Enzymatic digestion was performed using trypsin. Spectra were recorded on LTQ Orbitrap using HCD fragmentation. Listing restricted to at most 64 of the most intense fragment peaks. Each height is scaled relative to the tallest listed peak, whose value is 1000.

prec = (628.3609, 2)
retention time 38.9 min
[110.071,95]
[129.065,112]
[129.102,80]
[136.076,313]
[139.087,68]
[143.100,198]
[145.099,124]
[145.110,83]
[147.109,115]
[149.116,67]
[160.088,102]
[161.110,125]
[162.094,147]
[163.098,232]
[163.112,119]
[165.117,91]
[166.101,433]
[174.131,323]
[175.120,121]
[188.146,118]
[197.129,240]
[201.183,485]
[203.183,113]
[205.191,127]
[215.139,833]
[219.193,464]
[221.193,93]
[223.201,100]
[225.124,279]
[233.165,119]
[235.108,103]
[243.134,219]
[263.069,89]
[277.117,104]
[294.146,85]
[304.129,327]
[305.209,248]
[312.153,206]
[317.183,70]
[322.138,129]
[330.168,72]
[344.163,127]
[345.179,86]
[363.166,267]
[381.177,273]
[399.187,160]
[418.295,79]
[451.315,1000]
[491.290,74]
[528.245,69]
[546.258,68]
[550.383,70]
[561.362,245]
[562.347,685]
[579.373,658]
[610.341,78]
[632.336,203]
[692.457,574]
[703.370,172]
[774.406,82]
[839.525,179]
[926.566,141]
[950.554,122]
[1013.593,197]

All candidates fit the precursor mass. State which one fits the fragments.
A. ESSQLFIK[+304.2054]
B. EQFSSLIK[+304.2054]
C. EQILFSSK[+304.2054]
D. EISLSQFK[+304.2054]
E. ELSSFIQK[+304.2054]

Final answer: E, ELSSFIQK[+304.2054]. Matches among the b and y ions: 1 for A, 1 for B, 1 for C, 5 for D and 8 for E.

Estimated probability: 0.99
Peak identities:
a2 215.139
b2-H2O 225.124
b2 243.134
internal SSF-H2O 304.129
tag ion 305.209
b3-H2O 312.153
internal SSF 322.138
b3 330.168
b4-H2O 399.187
y1 451.315
b5-H2O 546.258
y2-H2O 561.362
y2-NH3 562.347
y2 579.373
y3 692.457
y4 839.525
y5 926.566
y6 1013.593